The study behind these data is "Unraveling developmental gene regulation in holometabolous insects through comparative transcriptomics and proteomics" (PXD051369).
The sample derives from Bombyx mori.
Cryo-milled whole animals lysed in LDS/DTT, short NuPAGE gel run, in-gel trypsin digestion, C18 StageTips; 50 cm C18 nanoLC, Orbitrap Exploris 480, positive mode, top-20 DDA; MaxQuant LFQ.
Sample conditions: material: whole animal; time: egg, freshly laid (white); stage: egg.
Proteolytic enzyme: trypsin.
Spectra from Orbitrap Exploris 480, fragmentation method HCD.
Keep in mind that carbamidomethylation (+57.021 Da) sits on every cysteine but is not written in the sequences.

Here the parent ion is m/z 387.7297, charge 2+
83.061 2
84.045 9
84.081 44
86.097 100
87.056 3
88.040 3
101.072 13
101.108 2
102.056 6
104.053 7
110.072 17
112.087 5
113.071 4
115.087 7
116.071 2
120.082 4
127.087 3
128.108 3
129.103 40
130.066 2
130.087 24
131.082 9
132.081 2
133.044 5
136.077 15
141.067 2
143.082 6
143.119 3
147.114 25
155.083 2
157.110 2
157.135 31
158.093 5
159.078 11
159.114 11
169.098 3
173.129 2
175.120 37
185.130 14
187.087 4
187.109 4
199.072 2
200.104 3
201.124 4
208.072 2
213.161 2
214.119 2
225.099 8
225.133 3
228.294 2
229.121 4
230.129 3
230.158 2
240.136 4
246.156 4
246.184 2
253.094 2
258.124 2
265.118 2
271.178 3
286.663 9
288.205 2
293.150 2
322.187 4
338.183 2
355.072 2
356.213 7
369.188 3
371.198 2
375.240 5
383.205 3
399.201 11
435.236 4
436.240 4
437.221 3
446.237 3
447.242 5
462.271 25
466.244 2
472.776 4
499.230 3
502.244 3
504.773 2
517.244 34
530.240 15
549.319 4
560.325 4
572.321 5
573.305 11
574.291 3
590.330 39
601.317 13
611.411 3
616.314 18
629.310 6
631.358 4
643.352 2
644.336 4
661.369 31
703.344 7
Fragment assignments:
- 175.120: y1 +R
- 288.205: y2 +I
- 375.240: y3 +S
- 462.271: y4 +S
- 590.330: y5 +Q
- 661.369: y6 +A
- 185.130: b2 +LA
- 157.110: y1-H2O
- 158.093: y1-NH3
- 271.178: y2-NH3
- 572.321: y5-H2O
- 573.305: y5-NH3
- 286.663: y5-H2O^2
- 643.352: y6-H2O
- 644.336: y6-NH3
- 157.135: a2
- 84.045: immonium Q-NH3
- 86.097: immonium L/I
- 101.072: immonium Q
- 112.087: immonium R-NH3
Candidate peptides:
- LAQSSIR, probability 99%
Mods: none | Elemental formula: C32H59N11O11 | Error: +6.8 ppm | Bonds covered: 6 of 6 | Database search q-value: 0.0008 | Source protein: Pyruvate dehydrogenase phosphatase regulatory subunit, mitochondrial (A0A8R1WL89) | Protein's organism: Bombyx mori